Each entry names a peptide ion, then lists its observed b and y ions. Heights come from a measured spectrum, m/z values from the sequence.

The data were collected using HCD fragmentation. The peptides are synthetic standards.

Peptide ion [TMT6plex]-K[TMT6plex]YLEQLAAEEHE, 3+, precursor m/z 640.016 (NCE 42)
148.060: 2 <y1+>
285.119: 32 <y2+>
294.218: 7 <b1++>
375.749: 11 <b2++>
414.162: 3 <y3+>
432.291: 13 <b3++>
496.813: 42 <b4++>
560.842: 100 <b5++>
587.428: 5 <b1+>
614.242: 2 <y5+>
617.384: 48 <b6++>
652.903: 35 <b7++>
685.279: 1 <y6+>
688.421: 9 <b8++>
750.491: 3 <b2+>
752.942: 3 <b9++>
863.576: 2 <b3+>
992.618: 6 <b4+>
1120.677: 5 <b5+>

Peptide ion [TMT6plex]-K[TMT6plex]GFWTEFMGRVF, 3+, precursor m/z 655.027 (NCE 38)
166.086: 17 <y1+>
294.218: 17 <b1++>
322.728: 17 <b2++>
396.263: 39 <b3++>
478.277: 16 <y4+>
489.302: 28 <b4++>
539.826: 20 <b5++>
604.347: 100 <b6++>
609.318: 15 <y5+>
677.882: 46 <b7++>
743.402: 29 <b8++>
756.386: 30 <y6+>
885.429: 25 <y7+>
986.476: 32 <y8+>
1172.556: 8 <y9+>
1319.624: 9 <y10+>

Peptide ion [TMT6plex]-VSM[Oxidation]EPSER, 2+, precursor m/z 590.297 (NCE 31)
175.119: 55 <y1+>
304.162: 1 <y2+>
329.239: 29 <b1+>
416.271: 9 <b2+>
488.246: 100 <y4+>
563.306: 6 <b3+>
617.289: 5 <y5+>
692.349: 59 <b4+>
764.324: 2 <y6+>
851.356: 18 <y7+>
876.433: 5 <b6+>
1005.476: 26 <b7+>

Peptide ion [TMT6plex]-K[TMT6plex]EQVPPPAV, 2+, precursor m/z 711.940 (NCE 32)
286.176: 12 <y3+>
383.229: 48 <y4+>
472.302: 52 <b4++>
480.282: 100 <y5+>
520.829: 69 <b5++>
569.355: 12 <b6++>
579.350: 1 <y6+>
587.428: 3 <b1+>
617.882: 2 <b7++>
653.400: 10 <b8++>
716.471: 4 <b2+>
844.529: 27 <b3+>
943.598: 75 <b4+>
1040.651: 4 <b5+>

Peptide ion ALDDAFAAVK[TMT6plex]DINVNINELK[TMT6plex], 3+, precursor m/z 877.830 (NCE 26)
376.276: 57 <y1+>
486.219: 29 <b5+>
489.360: 43 <y2+>
618.402: 29 <y3+>
633.288: 14 <b6+>
673.861: 29 <b11++>
730.403: 14 <b12++>
732.445: 100 <y4+>
775.362: 14 <b8+>
836.959: 29 <b14++>
845.529: 43 <y5+>
879.530: 43 <y11++>
929.064: 43 <y12++>
950.523: 14 <b16++>
959.572: 71 <y6+>
964.583: 43 <y13++>
1000.101: 57 <y14++>
1073.635: 29 <y15++>
1172.684: 43 <y8+>

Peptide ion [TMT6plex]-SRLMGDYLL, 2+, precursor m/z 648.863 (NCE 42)
132.102: 3 <y1+>
245.186: 3 <y2+>
359.218: 1 <b4++>
445.242: 100 <b6++>
473.303: 2 <b2+>
526.773: 7 <b7++>
583.315: 2 <b8++>
774.449: 1 <b5+>
889.476: 22 <b6+>
1052.540: 3 <b7+>